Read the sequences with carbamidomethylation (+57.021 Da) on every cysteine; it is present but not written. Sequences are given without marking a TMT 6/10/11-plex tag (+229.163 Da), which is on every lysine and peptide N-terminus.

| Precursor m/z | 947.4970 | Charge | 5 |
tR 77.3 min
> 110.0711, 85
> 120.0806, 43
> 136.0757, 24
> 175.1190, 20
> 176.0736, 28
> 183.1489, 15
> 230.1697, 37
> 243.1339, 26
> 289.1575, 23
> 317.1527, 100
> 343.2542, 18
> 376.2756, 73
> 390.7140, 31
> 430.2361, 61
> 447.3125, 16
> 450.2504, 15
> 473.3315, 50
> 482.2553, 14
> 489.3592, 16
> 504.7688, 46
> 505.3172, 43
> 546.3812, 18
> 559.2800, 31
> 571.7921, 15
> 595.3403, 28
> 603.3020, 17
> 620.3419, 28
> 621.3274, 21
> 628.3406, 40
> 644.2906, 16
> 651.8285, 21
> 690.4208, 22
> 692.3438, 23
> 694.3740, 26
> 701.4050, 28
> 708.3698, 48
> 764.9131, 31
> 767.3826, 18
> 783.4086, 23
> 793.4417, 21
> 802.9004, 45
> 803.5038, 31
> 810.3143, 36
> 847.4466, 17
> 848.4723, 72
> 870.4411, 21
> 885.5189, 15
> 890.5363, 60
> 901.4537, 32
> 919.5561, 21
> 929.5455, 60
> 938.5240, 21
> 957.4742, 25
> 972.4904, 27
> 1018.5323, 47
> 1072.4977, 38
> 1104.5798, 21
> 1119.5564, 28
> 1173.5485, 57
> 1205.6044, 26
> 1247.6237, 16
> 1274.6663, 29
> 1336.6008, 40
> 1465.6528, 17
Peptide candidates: {"AFVTHGGANGVYEAIYHGIPMIGIPLFGEQHDNIAHMVAK": "about even"}
Peak annotations:
- 110.0711: H immonium
- 120.0806: F immonium
- 136.0757: Y immonium
- 230.1697: intact tag
- 376.2756: y1
- 447.3125: y2
- 450.2504: b7(2+)
- 546.3812: y3
- 802.9004: y12-NH3(2+)
- 885.5189: y6
- 1018.5323: y16(2+)

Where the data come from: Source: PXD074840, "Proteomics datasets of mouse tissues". Taxon: Mus musculus. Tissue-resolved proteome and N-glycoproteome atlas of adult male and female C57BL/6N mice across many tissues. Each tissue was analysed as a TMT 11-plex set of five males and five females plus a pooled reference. The sample: strain: C57BL/6N; sex: male and female mixed in TMT set. Protein cleavage by trypsin. Instrument: Orbitrap Exploris 240; fragmentation: HCD.